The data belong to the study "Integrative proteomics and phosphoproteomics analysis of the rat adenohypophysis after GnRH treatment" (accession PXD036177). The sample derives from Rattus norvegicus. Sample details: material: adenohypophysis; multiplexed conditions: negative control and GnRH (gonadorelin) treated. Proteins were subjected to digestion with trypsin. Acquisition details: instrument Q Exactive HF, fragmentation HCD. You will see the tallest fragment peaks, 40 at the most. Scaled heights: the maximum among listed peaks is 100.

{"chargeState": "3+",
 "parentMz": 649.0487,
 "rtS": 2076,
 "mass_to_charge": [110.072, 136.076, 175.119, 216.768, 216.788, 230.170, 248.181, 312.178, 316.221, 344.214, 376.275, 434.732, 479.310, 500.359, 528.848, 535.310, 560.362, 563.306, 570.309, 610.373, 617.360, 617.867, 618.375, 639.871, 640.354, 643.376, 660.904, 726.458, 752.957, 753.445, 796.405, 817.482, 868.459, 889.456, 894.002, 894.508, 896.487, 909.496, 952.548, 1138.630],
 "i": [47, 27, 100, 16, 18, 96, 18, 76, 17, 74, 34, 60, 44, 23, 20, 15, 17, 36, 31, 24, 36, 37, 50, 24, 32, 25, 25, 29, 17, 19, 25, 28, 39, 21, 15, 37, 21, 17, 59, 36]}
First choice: [+229.1629]-K[+229.1629]LQEVYTLAEHR
Est. probability: 0.99
Modifications: a TMT 6/10/11-plex tag on the N-terminus and a TMT 6/10/11-plex tag on K1
Theoretical neutral mass: 1944.1198 Da
Mass error: +2.3 ppm
Explained intensity: 40%
Cleavages seen: 7 of 11
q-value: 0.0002
Protein: Importin 8 (Ipo8, A0A0G2K6J6)
Residues: 989-1000
Observed mass: 1944.124 Da
Identified fragments:
mz,ion
175.119,y1
230.170,whole tag
312.178,y2
110.072,imm. H
479.310,b4++
817.482,b10++
136.076,imm. Y
660.904,b7++
643.376,p-NH3+++
610.373,b6++
889.456,y7
528.848,b5++
752.957,b9++
Likely interfering peptide: [+229.1629]-NPEPELLVR, charge 2, m/z 648.38; its peaks: y4 500.359, b3 570.309, b5 796.405, y8 952.548